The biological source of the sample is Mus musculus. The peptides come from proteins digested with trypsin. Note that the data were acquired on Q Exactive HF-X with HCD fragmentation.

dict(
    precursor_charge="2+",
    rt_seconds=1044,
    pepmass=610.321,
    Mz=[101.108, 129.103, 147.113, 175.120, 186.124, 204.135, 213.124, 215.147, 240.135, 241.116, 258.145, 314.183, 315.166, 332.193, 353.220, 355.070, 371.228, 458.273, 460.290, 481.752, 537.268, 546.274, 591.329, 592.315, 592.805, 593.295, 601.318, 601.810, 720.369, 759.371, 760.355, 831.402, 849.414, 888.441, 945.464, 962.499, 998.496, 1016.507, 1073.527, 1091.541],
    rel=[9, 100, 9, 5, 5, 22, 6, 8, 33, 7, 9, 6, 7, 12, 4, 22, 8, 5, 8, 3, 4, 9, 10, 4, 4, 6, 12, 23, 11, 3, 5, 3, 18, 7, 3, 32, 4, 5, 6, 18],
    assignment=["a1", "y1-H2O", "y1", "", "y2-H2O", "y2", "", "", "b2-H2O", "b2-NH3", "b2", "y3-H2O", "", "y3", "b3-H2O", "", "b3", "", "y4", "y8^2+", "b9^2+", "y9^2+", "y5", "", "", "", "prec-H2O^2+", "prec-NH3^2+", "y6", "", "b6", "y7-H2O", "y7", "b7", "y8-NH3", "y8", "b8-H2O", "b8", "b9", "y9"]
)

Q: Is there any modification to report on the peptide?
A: Nope.

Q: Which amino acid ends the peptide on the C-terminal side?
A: That is lysine (K).

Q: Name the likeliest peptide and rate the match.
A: KEIEEMKQGK
Chance of being right: 99%

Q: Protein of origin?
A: Probable ATP-dependent RNA helicase DDX46 (Ddx46, Q569Z5), residues 187 to 196.

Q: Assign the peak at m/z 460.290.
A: The peak at m/z 460.290 is the ion y4, which here means the last 4 residues (KQGK), charge 1+.

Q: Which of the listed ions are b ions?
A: b2, b3, b6, b7, b8 and b9.